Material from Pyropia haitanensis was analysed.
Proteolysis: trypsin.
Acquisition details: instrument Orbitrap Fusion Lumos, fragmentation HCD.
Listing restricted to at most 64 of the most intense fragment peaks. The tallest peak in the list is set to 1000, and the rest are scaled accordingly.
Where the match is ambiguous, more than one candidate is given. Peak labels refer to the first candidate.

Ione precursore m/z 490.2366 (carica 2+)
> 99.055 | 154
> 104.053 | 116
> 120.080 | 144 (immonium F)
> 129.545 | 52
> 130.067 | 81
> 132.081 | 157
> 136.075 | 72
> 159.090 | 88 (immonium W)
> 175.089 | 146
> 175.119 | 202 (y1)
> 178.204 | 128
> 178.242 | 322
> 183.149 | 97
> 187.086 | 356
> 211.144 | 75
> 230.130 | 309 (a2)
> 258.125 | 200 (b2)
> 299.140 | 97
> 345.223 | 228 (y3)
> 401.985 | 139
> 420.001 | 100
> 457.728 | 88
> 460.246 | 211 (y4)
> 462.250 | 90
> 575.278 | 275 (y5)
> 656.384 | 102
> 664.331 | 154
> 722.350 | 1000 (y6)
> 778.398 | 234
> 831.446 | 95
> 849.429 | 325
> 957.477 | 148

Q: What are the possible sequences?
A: AWFDDAVR
Confidence in the match: 99%
Close rivals: none in contention

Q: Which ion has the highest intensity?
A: The peak at m/z 722.350 is y6: the last 6 residues (FDDAVR), charge 1+.

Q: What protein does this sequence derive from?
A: Uncharacterized protein (I4F81_001995, A0ACC3BN28, Pyropia yezoensis), residues 149 to 156.

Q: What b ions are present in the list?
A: b2.

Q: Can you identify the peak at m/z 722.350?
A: Ion y6 is the peak at m/z 722.350: the last 6 residues (FDDAVR), charge 1+.